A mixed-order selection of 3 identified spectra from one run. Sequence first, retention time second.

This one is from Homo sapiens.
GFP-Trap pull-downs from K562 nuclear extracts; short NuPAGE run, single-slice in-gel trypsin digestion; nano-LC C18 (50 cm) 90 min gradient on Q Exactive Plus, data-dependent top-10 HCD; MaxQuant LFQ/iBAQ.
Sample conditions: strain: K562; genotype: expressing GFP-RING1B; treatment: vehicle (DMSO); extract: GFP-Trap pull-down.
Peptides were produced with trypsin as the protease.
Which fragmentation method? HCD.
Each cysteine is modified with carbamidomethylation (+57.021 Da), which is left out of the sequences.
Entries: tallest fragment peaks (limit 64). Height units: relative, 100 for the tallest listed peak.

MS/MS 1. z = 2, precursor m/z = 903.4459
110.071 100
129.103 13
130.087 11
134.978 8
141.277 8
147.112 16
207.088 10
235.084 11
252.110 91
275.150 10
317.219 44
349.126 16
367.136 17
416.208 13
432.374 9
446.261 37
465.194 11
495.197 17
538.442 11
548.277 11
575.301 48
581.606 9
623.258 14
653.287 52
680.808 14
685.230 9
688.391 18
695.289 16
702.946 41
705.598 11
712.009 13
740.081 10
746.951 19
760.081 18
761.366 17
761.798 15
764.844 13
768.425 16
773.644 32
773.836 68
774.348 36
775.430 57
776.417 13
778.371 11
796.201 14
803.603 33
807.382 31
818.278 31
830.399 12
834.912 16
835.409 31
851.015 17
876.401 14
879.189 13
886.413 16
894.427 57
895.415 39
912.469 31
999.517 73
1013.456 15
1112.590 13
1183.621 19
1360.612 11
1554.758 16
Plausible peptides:
* HNN[+0.9840]QQALSHSIEEGLK - 98%
Annotated peaks: 110.071 immonium H, 252.110 b2, 999.517 y9, 773.836 b14++, 775.430 y7, 894.427 p-H2O++, 575.301 y5, 317.219 y3, 446.261 y4, 835.409 y15++ iso1, 912.469 y8, 807.382 b7, 1183.621 y11, 688.391 y6, 495.197 b4, 367.136 b3, 349.126 b3-H2O, 834.912 y15++, 1554.758 y14, 147.112 y1, 1013.456 b9-H2O, 680.808 b12++, 876.401 b8-H2O, 623.258 b5, 1112.590 y10, 129.103 y1-H2O, 764.844 b14-H2O++, 830.399 b15++, 1360.612 b12, 235.084 b2-NH3, 130.087 y1-NH3
RT (min): 33.3

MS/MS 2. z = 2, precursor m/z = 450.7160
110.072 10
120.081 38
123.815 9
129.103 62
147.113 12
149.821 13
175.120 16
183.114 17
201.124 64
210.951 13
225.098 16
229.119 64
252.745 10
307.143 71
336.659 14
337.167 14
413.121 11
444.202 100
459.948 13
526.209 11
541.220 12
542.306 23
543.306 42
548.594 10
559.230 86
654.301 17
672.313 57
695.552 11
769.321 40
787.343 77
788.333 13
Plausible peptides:
* IDLN[+0.9840]HCK - 99%
Annotated peaks: 444.202 y3, 559.230 y4, 787.343 y6, 307.143 y2, 201.124 a2, 229.119 b2, 129.103 y1-H2O, 672.313 y5, 769.321 y6-H2O, 336.659 y5++, 147.113 y1, 541.220 y4-H2O, 413.121 N[+0.9840]HC internal, 526.209 LN[+0.9840]HC internal, 110.072 immonium H
RT (min): 22.1

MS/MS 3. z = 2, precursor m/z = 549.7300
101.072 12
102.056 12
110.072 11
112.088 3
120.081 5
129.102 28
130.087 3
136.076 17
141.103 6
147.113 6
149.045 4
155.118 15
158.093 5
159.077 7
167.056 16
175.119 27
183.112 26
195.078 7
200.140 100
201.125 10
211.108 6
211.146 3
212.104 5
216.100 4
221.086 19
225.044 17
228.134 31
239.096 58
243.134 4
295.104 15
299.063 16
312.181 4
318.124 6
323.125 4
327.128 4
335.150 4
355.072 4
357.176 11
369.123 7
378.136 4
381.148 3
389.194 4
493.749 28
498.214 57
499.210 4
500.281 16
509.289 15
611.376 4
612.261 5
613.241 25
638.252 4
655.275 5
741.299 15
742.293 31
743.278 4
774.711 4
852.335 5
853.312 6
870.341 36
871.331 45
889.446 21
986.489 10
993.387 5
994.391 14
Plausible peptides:
* DLQEN[+0.9840]YCR - 99%
Annotated peaks: 498.214 y3, 870.341 y6, 742.293 y5, 175.119 y1, 613.241 y4, 136.076 immonium Y, 102.056 immonium E, 101.072 immonium Q, 357.176 b3, 201.125 a2, 853.312 y6-NH3, 211.108 b2-H2O, 318.124 y2-NH3, 158.093 y1-NH3, 852.335 y6-H2O, 335.150 y2, 112.088 immonium R-NH3
RT (min): 27.9